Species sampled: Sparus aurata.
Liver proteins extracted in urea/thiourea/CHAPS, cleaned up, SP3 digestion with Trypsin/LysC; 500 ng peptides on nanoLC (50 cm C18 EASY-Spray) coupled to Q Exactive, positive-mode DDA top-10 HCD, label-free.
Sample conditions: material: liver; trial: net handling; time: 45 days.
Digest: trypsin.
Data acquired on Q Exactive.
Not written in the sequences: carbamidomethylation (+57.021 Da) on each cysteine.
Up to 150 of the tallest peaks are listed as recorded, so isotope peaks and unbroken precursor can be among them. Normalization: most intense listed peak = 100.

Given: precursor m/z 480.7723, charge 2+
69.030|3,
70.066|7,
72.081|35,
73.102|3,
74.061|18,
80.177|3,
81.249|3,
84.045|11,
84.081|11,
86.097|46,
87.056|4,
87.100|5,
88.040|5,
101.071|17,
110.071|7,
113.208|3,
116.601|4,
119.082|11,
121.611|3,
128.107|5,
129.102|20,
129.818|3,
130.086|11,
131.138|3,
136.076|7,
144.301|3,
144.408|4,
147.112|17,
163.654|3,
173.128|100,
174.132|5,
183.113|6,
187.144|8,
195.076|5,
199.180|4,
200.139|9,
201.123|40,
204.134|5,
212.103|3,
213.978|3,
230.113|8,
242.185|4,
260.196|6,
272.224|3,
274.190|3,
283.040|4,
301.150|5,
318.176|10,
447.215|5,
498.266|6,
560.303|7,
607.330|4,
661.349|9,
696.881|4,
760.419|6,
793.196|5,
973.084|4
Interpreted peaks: 147.11 [y1 +K]; 204.13 [y2 +G]; 318.18 [y3 +N]; 447.22 [y4 +E]; 560.30 [y5 +L]; 661.35 [y6 +T]; 760.42 [y7 +V]; 201.12 [b2 +TV]; 129.10 [y1-H2O]; 130.09 [y1-NH3]; 301.15 [y3-NH3]; 183.11 [b2-H2O]; 74.06 [a1]; 173.13 [a2]; 72.08 [V immonium]; 84.05 [E-H2O immonium]; 84.08 [K-NH3 immonium]; 86.10 [L/I immonium]; 87.06 [N immonium]; 87.10 [L/I immonium 13C]; 174.13 [a2 13C]
Assignment: TVVTLENGK [99%]
Elemental formula: C41H73N11O15
Monoisotopic mass: 959.5288 Da
Matched intensity: 68%
Backbone bonds with an ion: 7 of 8
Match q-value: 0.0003
Order taken from the database: T1-V2